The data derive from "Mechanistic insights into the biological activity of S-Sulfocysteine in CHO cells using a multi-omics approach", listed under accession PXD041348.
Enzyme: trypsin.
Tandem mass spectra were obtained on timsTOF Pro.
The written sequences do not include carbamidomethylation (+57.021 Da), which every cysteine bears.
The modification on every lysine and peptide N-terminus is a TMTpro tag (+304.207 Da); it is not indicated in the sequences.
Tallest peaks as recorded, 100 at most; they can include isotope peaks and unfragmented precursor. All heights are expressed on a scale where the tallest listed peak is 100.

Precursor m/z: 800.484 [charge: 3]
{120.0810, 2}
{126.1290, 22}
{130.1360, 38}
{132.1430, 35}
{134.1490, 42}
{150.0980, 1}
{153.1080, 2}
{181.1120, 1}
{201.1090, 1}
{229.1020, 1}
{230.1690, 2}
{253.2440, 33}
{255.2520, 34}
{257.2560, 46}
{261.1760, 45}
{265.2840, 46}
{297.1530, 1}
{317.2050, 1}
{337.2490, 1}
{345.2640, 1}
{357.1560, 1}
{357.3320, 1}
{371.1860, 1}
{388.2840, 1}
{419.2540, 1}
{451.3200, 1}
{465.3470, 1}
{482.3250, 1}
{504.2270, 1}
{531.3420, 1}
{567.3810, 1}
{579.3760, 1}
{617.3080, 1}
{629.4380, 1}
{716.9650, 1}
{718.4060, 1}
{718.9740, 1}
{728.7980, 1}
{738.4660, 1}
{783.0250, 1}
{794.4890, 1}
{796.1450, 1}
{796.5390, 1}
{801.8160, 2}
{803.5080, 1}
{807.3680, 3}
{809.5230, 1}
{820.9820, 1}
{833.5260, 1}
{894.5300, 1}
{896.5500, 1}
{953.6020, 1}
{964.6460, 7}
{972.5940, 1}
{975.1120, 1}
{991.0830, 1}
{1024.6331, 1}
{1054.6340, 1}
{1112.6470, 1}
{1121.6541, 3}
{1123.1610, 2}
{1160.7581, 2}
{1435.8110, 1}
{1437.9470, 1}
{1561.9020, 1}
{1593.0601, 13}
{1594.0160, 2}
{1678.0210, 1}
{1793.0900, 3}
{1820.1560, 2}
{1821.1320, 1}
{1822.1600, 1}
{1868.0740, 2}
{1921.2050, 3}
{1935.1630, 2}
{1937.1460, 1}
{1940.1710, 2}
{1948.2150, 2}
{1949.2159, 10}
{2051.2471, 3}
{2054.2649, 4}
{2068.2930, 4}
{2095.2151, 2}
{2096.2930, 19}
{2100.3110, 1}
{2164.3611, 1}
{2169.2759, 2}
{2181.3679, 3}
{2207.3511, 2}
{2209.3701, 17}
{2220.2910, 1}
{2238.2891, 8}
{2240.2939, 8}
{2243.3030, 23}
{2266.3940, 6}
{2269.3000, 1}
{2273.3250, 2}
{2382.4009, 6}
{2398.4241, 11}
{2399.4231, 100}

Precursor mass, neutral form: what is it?
Evaluating 3 × (m/z − 1.00728) gives 2398.430 Da.

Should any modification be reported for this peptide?
No modifications to list.

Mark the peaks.
m/z 120.0810: F immonium
m/z 126.1290: tag reporter
m/z 130.1360: tag reporter
m/z 132.1430: tag reporter
m/z 134.1490: tag reporter
m/z 419.2540: b1
m/z 531.3420: b4^2+
m/z 718.4060: y10^2+
m/z 794.4890: precursor-H2O^3+
m/z 807.3680: y7
m/z 964.6460: b3
m/z 975.1120: b9^2+
m/z 991.0830: y12^2+
m/z 1160.7581: b5
m/z 1435.8110: y10
m/z 1593.0601: b6
m/z 1821.1320: b8
m/z 1868.0740: y11
m/z 1949.2159: b9
m/z 2068.2930: a10
m/z 2096.2930: b10
m/z 2181.3679: a11
m/z 2209.3701: b11
m/z 2266.3940: b12
m/z 2399.4231: precursor

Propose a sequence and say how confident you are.
NLKPVKPMQFLGD
Match probability: 99%

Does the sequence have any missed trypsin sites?
No site was missed.

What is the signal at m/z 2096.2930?
The peak at m/z 2096.2930 comes from b10, that is, the first 10 residues (NLKPVKPMQF), charge 1+.

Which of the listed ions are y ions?
y7, y10, y11 and y12.